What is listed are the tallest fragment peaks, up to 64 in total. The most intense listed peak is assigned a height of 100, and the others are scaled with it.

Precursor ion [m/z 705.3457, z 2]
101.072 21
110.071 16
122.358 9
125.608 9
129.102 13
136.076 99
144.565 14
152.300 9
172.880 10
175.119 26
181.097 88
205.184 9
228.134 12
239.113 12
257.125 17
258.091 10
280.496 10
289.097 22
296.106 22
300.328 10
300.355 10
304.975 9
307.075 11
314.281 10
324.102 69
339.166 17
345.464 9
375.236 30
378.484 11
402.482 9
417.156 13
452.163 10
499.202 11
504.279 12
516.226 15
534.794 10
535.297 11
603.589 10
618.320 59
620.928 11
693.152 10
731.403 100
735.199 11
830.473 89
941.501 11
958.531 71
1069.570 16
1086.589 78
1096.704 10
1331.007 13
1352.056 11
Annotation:
Imm-Q	101.072
Imm-Y	136.076
y1	175.119
internal QV	228.134
internal QQ	257.125
internal C(+57.02)Q	289.097
a2	296.106
b2	324.102
y3	375.236
internal C(+57.02)QQ	417.156
b3	452.163
y4	504.279
internal C(+57.02)QQV	516.226
y9-H2O²⁺	534.794
y9-H2O²⁺ 13C	535.297
y5	618.320
y6	731.403
y7	830.473
y8-NH3	941.501
y8	958.531
y9-NH3	1069.570
y9	1086.589
Top hit: YC(+57.02)QQVLNETVR [very strong, 99%]
Modifications: carbamidomethylation on C2 | Chemical formula: C59H96N18O20S | Calculated monoisotopic mass: 1408.6769 Da | Error: -0.0 ppm | Matched intensity: 68% | Cleavages seen: 8 of 10 | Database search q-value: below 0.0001 | Order not shown by the fragments: Y1-C2, T9-V10

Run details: The sample analysed here came from Dicentrarchus labrax. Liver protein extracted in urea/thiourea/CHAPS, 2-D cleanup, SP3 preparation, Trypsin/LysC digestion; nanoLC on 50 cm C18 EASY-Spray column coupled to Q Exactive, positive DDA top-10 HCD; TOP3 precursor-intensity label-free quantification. Experimental condition: material: liver; time: 85 days of feeding. The proteins were cleaved with trypsin. These spectra were measured on Q Exactive.